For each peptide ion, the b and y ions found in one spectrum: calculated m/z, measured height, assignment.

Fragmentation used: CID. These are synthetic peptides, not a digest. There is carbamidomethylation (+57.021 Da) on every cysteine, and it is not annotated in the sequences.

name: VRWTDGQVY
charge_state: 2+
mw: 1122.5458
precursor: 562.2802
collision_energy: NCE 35
peaks:
  942.48: 49  # b8+
  868.38: 5  # y7+
  843.41: 36  # b7+
  715.35: 1  # b6+
  658.33: 6  # b5+
  581.26: 2  # y5+
  543.30: 5  # b4+
  471.74: 100  # b8++
  466.23: 2  # y4+
  442.26: 2  # b3+
  422.21: 13  # b7++
  281.15: 13  # y2+
  256.18: 3  # b2+
  182.08: 20  # y1+

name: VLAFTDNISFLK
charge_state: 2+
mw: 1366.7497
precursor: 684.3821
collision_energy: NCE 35
peaks:
  1268.69: 1  # y11+
  1221.65: 12  # b11+
  1155.60: 100  # y10+
  1108.57: 7  # b10+
  1084.57: 55  # y9+
  961.50: 20  # b9+
  937.50: 72  # y8+
  874.47: 19  # b8+
  836.45: 28  # y7+
  761.38: 9  # b7+
  721.42: 12  # y6+
  647.34: 11  # b6+
  634.85: 21  # y11++
  607.38: 10  # y5+
  578.31: 29  # y10++
  542.79: 6  # y9++
  532.31: 7  # b5+
  494.30: 28  # y4+
  469.25: 6  # y8++
  431.27: 10  # b4+
  407.27: 11  # y3+
  361.22: 2  # y6++
  284.20: 17  # b3+
  260.20: 5  # y2+
  213.16: 18  # b2+

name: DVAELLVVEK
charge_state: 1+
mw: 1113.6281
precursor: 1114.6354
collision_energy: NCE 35
peaks:
  999.61: 18  # y9+
  968.53: 11  # b9+
  900.54: 9  # y8+
  839.49: 29  # b8+
  829.50: 7  # y7+
  740.42: 100  # b7+
  700.46: 16  # y6+
  641.35: 93  # b6+
  587.38: 14  # y5+
  528.27: 35  # b5+
  474.29: 19  # y4+
  415.18: 9  # b4+
  375.22: 6  # y3+